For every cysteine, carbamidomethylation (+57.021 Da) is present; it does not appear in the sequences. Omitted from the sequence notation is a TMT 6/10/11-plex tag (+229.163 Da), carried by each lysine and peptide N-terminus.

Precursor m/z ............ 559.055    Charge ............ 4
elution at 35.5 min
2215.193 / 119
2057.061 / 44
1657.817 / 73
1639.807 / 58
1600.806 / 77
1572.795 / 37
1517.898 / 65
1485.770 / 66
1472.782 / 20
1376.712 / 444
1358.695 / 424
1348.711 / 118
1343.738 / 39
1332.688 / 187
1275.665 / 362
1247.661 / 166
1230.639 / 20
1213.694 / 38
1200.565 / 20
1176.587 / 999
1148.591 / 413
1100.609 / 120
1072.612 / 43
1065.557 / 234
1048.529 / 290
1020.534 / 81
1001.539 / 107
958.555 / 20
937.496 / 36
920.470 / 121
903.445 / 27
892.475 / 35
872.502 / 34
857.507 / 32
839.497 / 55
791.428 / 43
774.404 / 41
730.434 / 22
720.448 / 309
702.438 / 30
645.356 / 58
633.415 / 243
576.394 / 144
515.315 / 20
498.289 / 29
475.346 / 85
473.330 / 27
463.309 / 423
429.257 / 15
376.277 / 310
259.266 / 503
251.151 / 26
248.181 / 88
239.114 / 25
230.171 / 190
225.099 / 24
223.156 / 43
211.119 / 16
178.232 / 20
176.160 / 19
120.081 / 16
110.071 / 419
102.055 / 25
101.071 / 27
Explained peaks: {"y1+": 376.277, "y2+": 463.309, "y3+": 576.394, "y4+": 633.415, "y5+": 720.448, "y6+": 857.507, "y6++": 429.257, "y7+": 958.555, "b2+": 515.315, "b4+": 791.428, "b5+": 920.470, "b6+": 1048.529, "b7+": 1176.587, "b8+": 1275.665, "b9+": 1376.712, "b11+": 1600.806, "b12+": 1657.817, "y2-H2O++": 223.156, "y5-H2O+": 702.438, "y6-H2O+": 839.497, "b2-NH3+": 498.289, "b3-NH3+": 645.356, "b4-NH3+": 774.404, "b5-NH3+": 903.445, "b9-H2O+": 1358.695, "b12-H2O+": 1639.807, "a5+": 892.475, "a6+": 1020.534, "a7+": 1148.591, "a8+": 1247.661, "a9+": 1348.711, "a11+": 1572.795, "int(TH-CO)": 211.119, "int(HS)": 225.099, "int(TH)": 239.114, "imm. Q": 101.071, "imm. E": 102.055, "imm. H": 110.071, "imm. F": 120.081, "intact tag": 230.171}
Top hit: ERFEEQQVTHSGISK
Posterior probability: 98%
Elemental formula: C91[13C]8H159N25[15N]2O31; Calculated monoisotopic mass: 2232.1904 Da; Backbone bonds with an ion: 12 of 14; From protein: Putative ring-cleaving dioxygenase MhqA (mhqA, O34689); Organism: Bacillus subtilis; Neutral mass: 2232.191 Da

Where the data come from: The sample originates from Bacillus subtilis PY79. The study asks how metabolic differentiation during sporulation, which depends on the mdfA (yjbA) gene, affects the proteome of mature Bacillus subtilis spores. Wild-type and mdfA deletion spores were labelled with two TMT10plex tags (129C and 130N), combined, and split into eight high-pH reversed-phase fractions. Sample details: strain: PY79; material: mature spores; extract: high pH reversed-phase peptide fraction; fraction: 3. Proteins were cut into peptides with trypsin. The measurements were made on Orbitrap Fusion.